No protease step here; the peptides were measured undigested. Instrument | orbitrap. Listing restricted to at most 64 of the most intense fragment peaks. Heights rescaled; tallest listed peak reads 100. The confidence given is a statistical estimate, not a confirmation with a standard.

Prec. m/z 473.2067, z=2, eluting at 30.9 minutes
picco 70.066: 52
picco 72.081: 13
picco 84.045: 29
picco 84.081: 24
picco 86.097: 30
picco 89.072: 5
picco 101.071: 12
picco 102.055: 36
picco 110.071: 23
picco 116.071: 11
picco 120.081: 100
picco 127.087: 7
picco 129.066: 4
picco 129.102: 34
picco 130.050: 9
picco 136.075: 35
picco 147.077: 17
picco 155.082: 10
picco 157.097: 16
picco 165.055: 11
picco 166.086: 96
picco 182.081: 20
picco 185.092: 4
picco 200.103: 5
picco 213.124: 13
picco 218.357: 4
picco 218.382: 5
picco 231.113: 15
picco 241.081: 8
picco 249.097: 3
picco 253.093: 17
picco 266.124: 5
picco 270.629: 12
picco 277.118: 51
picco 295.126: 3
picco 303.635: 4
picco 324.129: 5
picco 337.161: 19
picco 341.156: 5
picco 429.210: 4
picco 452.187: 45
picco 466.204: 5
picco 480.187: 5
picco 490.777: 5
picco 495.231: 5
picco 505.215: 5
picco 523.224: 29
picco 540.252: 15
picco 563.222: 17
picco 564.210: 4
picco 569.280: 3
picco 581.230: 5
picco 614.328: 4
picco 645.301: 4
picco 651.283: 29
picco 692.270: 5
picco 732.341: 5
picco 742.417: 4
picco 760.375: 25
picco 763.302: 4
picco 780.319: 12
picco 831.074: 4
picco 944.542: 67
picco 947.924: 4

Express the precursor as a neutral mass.
Result 944.399 Da; calc: (m/z − 1.00728) × 2.

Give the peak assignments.
166.086 is y1 +F, 295.126 is y2 +E, 200.103 is b2 +AQ, 337.161 is b3 +H, 452.187 is b4 +D, 523.224 is b5 +A, 651.283 is b6 +Q, 780.319 is b7 +E, 277.118 is y2-H2O, 505.215 is b5-H2O, 763.302 is b7-NH3, 495.231 is a5, 324.129 is HDA internal, 84.045 is E-H2O immonium, 101.071 is Q immonium, 102.055 is E immonium, 110.071 is H immonium, 120.081 is F immonium

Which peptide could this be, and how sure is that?
* AQHDAQEF 0.99